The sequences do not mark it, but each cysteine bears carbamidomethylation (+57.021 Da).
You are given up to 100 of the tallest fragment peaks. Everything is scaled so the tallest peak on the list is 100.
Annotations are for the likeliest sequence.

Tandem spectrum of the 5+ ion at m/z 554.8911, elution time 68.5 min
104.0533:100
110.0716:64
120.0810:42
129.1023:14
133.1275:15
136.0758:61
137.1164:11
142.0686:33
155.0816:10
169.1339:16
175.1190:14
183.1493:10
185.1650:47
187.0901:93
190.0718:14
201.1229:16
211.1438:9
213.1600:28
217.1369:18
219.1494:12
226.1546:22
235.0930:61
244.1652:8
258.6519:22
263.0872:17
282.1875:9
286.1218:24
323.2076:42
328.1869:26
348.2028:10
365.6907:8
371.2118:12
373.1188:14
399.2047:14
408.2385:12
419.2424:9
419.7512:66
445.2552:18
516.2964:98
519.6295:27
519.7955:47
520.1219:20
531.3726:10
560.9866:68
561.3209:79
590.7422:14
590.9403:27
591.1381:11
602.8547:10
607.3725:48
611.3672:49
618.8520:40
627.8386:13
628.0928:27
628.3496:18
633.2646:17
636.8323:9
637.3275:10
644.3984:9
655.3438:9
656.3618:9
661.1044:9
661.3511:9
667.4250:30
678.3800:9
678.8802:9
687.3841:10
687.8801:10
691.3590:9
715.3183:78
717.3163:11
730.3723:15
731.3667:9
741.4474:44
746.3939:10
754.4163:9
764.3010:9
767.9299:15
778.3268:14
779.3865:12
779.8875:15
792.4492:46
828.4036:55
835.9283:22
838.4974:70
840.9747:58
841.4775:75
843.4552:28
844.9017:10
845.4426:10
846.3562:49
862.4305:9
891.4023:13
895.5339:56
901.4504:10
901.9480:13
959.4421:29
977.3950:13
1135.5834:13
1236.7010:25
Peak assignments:
y1 +R	175.1190
y3 +LM	419.2424
y4 +P	516.2964
y4++	258.6519
y5 +K	644.3984
y6 +P	741.4474
y7 +P	838.4974
y7++	419.7512
y11	1236.7010
y11++	618.8520
y12++ +H	687.3841
y14++ +PI	792.4492
y15++ +P	840.9747
y15+++	560.9866
b2 +MM	263.0872
b9	977.3950
b16++	844.9017
a2	235.0930
int PGM	286.1218
int PPK	323.2076
int PIH	348.2028
int PGMI	399.2047
int PPIH	445.2552
imm(M)	104.0533
imm(H)	110.0716
y15+++ iso1	561.3209
y12++ iso1	687.8801
y15++ iso1	841.4775
Best candidate: MMSGRPAMDIPPIHPGMIPPKPLMR (confident)
Precursor error: +2.0 ppm; Cleavages seen: 13 of 24; From protein: Protein PRRC2C (PRRC2C, Q9Y520); Order not shown by the fragments: S3-D9, P12-I13, P15-G16, M17-I18, L23-M24

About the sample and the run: Sample from Homo sapiens. Conditions of this sample: extract: whole proteome; method: triplex SILAC (light/medium/heavy), basic reversed-phase fractionation, Q Exactive; silac mix: light DMSO, medium lenalidomide 1 uM, heavy lenalidomide 10 uM; fraction: 04. Digestion enzyme: trypsin. The fragments were produced by HCD.